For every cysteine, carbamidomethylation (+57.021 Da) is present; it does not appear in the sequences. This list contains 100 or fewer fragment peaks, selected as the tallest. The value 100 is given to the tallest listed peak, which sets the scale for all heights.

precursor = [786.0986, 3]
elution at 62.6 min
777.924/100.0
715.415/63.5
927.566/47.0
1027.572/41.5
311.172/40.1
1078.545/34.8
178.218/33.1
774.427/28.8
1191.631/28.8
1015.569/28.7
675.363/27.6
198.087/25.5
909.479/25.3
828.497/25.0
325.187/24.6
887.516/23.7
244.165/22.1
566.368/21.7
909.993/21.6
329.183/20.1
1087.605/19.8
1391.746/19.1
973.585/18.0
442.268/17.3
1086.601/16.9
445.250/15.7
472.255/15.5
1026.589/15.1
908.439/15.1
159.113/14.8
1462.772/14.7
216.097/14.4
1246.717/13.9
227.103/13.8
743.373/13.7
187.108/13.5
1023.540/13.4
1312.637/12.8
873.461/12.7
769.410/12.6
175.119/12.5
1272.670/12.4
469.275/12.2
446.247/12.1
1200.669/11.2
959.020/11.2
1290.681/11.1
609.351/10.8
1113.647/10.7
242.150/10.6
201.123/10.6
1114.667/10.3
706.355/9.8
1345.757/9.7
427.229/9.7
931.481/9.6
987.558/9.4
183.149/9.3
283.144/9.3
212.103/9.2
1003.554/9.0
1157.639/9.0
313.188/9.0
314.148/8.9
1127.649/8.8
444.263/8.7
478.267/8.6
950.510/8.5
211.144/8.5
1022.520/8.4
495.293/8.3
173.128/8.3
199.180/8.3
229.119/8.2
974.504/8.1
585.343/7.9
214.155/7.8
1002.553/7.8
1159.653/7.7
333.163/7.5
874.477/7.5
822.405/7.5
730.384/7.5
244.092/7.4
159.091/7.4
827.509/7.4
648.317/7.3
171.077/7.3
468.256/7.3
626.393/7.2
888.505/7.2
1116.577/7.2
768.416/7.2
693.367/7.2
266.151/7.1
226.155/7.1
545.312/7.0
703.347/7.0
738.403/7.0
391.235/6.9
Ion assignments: 244.165 [y2]; 391.235 [y3]; 715.415 [y6]; 828.497 [y7]; 927.566 [y8]; 242.150 [b2]; 313.188 [b3]; 626.393 [b6]; 226.155 [y2-H2O]; 495.293 [b5-H2O]; 738.403 [b7-NH3]; 1312.637 [b13-H2O]; 214.155 [a2]
Assignment: QLASLLEGTSDQSVVIPNLFPK
Certainty: strong, 90%
Lower-ranked matches: nothing close
Mods: none | Elemental formula: C106H174N26O34 | Calculated monoisotopic mass: 2355.2686 Da | Error: +2.3 ppm | Bonds covered: 8 of 21 | Protein: Piezo-type mechanosensitive ion channel component 1 (PIEZO1, Q92508)

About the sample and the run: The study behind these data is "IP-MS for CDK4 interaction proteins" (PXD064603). Sampled organism(s): Homo sapiens. Sample details: strain: HEK-293T; material: cells; genotype: Flag empty vector; treatment: anti-Flag immunoprecipitation; time: 48 h after transfection; extract: Flag M2-agarose pull-down, SDS-PAGE. Protein digestion was performed with trypsin. These are HCD spectra acquired on Orbitrap Fusion Lumos.